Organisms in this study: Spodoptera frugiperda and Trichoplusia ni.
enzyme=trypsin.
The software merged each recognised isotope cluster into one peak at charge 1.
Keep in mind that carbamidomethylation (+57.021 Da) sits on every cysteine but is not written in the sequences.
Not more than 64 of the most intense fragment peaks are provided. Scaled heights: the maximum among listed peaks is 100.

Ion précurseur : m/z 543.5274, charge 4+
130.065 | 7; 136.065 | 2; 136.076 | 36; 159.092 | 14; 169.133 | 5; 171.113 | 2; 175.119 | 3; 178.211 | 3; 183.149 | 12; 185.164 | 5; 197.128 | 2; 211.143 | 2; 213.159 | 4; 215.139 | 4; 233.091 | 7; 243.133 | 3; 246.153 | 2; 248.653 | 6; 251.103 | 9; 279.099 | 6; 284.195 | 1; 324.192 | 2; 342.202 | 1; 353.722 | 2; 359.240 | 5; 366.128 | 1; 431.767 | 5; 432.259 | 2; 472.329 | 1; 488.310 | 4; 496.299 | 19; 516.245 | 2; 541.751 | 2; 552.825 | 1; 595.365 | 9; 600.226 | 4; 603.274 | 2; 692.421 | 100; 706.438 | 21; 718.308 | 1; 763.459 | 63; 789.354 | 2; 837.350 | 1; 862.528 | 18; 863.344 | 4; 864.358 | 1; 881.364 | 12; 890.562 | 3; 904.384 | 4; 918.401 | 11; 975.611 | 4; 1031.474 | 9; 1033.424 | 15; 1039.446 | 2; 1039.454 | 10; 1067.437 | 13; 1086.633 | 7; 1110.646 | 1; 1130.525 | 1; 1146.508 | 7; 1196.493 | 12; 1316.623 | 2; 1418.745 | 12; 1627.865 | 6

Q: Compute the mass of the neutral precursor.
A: Applying (m/z − 1.00728) × 4 yields 2170.080 Da.

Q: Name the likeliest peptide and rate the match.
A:
- YDTERDTWELVAPVHIAR - 99%

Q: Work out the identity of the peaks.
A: y1 175.119, y2 246.153, y3 359.240, y4 496.299, y4++ 248.653, y5 595.365, y6 692.421, y7 763.459, y8 862.528, y8++ 431.767, y9 975.611, y9++ 488.310, y10++ 552.825, b2 279.099, b7 881.364, b8 1067.437, b9 1196.493, y10-H2O 1086.633, b7-H2O 863.344, a2 251.103, a8 1039.446, int. PV-CO 169.133, int. VA 171.113, int. LV-CO 185.164, int. PV 197.128, int. LV 213.159, int. EL-CO 215.139, int. EL 243.133, int. LVA 284.195, int. ELV-H2O 324.192, int. ELV 342.202, imm(Y) 136.076, imm(W) 159.092

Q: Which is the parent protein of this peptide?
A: Kelch-like protein diablo (LOC113495062, A0A7E5VMB9, Trichoplusia ni), residues 537 to 554.

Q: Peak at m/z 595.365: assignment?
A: Assignment for m/z 595.365: y5, i.e. the last 5 residues (VHIAR), charge 1+.

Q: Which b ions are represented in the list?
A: b2, b7, b8 and b9.